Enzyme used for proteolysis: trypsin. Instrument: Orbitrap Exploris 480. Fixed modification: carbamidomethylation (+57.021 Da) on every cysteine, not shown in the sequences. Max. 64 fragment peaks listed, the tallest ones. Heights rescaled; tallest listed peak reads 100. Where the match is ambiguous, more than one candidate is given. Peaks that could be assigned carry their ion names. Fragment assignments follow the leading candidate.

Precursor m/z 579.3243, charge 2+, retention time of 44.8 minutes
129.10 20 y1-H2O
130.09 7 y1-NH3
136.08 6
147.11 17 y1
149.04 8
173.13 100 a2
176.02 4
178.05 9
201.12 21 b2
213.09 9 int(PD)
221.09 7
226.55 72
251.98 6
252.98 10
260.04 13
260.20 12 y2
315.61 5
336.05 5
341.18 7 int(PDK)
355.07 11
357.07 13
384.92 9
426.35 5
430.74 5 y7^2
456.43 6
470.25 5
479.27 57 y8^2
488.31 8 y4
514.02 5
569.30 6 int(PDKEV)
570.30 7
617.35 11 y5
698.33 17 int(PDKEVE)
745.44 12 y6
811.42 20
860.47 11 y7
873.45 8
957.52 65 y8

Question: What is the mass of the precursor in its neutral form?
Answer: 1156.634 Da, where the mass equals 2 times (m/z − 1.00728).

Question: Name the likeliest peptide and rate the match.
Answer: {"TVPDKEVEIK": "99%"}

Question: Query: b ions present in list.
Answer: b2.

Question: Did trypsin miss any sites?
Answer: Uncut after K5; total 1.